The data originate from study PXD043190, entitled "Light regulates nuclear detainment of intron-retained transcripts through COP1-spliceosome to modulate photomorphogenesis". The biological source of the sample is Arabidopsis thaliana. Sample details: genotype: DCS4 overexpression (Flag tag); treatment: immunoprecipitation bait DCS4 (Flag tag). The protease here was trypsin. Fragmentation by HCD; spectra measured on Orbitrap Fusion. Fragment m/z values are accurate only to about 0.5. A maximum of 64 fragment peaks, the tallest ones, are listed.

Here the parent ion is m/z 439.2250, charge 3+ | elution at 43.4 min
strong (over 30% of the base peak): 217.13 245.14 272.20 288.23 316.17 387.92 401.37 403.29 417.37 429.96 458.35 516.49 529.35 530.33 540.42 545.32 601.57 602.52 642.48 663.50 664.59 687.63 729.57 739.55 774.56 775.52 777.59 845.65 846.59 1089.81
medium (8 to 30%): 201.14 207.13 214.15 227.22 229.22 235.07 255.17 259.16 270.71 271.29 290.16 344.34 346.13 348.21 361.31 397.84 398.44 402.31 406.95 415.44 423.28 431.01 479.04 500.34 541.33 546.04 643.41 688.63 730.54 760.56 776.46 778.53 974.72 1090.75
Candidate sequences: {"IIDEASFHLDR": "99%"}
Theoretical neutral mass: 1314.6568 Da; Mass error: -2.8 ppm; Backbone bonds with an ion: 8 of 10
What each peak is: 227.22 = b2, 259.16 = y6^3, 290.16 = y2, 344.34 = y5^2, 387.92 = y6^2, 403.29 = y3, 423.28 = y7^2, 479.04 = y8-H2O^2, 540.42 = y4, 541.33 = y4 13C, 545.32 = y9^2, 687.63 = y5, 688.63 = y5 13C, 774.56 = y6, 775.52 = y6 13C, 845.65 = y7, 846.59 = y7 13C, 974.72 = y8, 1089.81 = y9, 1090.75 = y9 13C